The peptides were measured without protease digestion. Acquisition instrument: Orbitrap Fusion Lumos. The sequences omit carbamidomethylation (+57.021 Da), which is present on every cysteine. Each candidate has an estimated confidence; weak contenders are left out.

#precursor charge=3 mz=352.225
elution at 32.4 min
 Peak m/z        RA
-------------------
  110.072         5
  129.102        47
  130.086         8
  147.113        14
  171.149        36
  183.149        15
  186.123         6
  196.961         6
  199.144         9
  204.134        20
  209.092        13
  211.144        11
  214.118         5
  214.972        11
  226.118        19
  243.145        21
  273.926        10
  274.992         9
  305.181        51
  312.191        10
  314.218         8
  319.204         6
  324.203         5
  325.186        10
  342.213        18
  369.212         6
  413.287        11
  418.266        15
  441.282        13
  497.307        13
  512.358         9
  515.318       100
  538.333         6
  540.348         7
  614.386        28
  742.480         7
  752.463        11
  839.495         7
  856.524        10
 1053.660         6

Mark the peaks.
y1 +K at 147.113, y2 +G at 204.134, y3 +T at 305.181, y4 +L at 418.266, y5 +P at 515.318, y6 +V at 614.386, y7 +K at 742.480, y8 +N at 856.524, b2 +VV at 199.144, b4 +NK at 441.282, b5 +V at 540.348, b6^2 +P at 319.204, y1-H2O at 129.102, y1-NH3 at 130.086, y2-H2O at 186.123, y5-H2O at 497.307, y8-NH3 at 839.495, a2 at 171.149, a4 at 413.287, a5 at 512.358, int(PL-CO) at 183.149, int(PL) at 211.144, int(VN) at 214.118, int(NK) at 243.145, int(PLT) at 312.191, int(VNK) at 342.213, int(PLTG) at 369.212

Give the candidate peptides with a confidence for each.
VVNKVPLTGK
Confidence in the match: near certain, 99%

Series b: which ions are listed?
b2, b4, b5 and b6.

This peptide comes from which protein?
Transmembrane protein 263 (TMEM263, Q8WUH6), residues 101 to 110.

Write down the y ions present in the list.
y1, y2, y3, y4, y5, y6, y7 and y8.

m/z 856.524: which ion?
That's y8 at m/z 856.524, in other words the last 8 residues (NKVPLTGK), charge 1+.